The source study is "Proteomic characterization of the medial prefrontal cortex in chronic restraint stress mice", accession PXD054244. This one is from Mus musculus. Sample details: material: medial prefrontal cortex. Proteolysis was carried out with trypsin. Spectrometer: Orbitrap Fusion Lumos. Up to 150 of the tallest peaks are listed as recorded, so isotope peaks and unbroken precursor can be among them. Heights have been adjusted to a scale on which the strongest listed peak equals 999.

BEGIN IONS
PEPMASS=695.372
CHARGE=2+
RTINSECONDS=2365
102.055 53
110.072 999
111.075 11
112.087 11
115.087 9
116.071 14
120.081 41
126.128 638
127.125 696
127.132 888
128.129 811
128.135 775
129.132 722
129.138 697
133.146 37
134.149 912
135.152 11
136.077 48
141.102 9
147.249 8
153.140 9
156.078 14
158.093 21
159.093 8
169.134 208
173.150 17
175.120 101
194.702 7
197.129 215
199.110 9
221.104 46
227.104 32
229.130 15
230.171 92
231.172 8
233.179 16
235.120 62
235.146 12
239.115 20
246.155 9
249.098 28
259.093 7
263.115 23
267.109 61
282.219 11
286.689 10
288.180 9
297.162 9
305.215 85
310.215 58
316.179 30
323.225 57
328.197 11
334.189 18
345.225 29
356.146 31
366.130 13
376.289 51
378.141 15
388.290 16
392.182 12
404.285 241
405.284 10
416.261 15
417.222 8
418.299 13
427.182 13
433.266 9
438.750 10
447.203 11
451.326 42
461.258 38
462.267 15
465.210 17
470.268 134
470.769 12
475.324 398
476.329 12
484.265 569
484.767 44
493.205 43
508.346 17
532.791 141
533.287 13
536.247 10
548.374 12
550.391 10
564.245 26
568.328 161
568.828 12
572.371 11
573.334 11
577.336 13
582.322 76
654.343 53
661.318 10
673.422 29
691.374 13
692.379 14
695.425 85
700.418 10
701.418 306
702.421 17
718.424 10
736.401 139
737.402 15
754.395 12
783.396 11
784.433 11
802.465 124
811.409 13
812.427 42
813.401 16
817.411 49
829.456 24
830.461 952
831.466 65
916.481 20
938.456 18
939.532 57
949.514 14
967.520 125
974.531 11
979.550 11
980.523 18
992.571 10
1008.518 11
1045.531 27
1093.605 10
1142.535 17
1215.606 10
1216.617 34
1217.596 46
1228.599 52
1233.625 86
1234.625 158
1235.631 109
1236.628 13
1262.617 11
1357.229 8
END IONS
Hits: {"[TMTpro]-FSDYVEVAR": "90%"}
Molecular formula: C57[13C]7H97N13[15N]2O19
Theoretical neutral mass: 1388.7261 Da
Matched intensity: 50%
Backbone bonds with an ion: 7 of 8
Protein's organism: Mus musculus
Observed mass: 1388.729 Da
Annotation: 175.12 = y1; 246.16 = y2; 345.23 = y3; 573.33 = y5; 736.40 = y6; 938.46 = y8; 654.34 = b3; 817.41 = b4; 916.48 = b5; 1045.53 = b6; 1215.61 = b8; 158.09 = y1-NH3; 229.13 = y2-NH3; 328.20 = y3-NH3; 102.06 = imm(E); 112.09 = imm(R-NH3); 120.08 = imm(F); 136.08 = imm(Y); 305.22 = tag ion; 126.13 = reporter; 127.13 = reporter; 127.13 = reporter; 128.13 = reporter; 128.14 = reporter; 129.13 = reporter; 129.14 = reporter; 133.15 = reporter; 134.15 = reporter; 135.15 = reporter; 737.40 = y6 M+1